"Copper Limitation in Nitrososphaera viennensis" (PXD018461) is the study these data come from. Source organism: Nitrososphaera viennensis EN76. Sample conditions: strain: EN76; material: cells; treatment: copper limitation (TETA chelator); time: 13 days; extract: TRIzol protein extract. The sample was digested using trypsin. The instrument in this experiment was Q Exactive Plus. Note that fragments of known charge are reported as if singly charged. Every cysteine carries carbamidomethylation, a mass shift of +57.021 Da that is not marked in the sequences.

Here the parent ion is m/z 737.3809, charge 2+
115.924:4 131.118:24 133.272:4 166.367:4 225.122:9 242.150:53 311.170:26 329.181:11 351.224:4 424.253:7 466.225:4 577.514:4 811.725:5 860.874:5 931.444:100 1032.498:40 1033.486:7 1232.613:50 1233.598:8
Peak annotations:
- b2-NH3, 225.12
- b2, 242.15
- b3-H2O, 311.17
- b3, 329.18
- b4-H2O, 424.25
- y9 2+, 466.23
- y9, 931.44
- y10, 1032.50
- y12, 1232.61
Peptide matches:
  LQSITPAEESGSVR (prob. 0.90)
PTMs: none | Elemental formula: C61H104N18O24 | Monoisotopic mass: 1472.7471 Da | Explained intensity: 82% | Bonds covered: 4 of 13 | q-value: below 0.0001 | Protein's organism: Nitrososphaera viennensis | Precursor neutral mass: 1472.747 Da | Residues the ladder does not order: L1-Q2, P6-R14